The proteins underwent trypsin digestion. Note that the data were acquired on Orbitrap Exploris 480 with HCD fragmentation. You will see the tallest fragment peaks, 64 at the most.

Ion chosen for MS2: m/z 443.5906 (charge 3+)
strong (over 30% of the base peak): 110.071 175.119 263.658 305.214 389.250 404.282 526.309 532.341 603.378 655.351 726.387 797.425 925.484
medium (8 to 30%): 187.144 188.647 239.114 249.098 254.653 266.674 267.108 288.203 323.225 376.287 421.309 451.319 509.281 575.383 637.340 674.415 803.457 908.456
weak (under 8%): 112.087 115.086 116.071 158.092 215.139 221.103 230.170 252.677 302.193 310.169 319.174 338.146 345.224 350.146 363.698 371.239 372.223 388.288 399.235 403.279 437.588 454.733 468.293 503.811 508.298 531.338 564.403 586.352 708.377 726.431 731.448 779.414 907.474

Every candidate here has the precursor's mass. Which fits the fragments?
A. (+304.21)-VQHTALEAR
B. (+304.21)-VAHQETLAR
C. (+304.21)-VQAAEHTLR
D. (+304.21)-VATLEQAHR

C.

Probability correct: 99%
Ion assignments:
mz,ion
175.119,y1 +R
288.203,y2 +L
389.250,y3 +T
526.309,y4 +H
263.658,y4++
655.351,y5 +E
726.387,y6 +A
363.698,y6++
797.425,y7 +A
925.484,y8 +Q
404.282,b1 +(+304.21)-V
532.341,b2 +Q
603.378,b3 +A
674.415,b4 +A
803.457,b5 +E
158.092,y1-NH3
371.239,y3-H2O
372.223,y3-NH3
508.298,y4-H2O
509.281,y4-NH3
254.653,y4-H2O++
637.340,y5-H2O
319.174,y5-H2O++
708.377,y6-H2O
779.414,y7-H2O
907.474,y8-H2O
908.456,y8-NH3
454.733,y8-NH3++
586.352,b3-NH3
376.287,a1
575.383,a3
437.588,p-H2O+++
187.144,int. TL-CO
215.139,int. TL
221.103,int. HT-H2O
239.114,int. HT
249.098,int. EH-H2O
267.108,int. EH
338.146,int. AEH
110.071,imm H
112.087,imm R-NH3
305.214,tag ion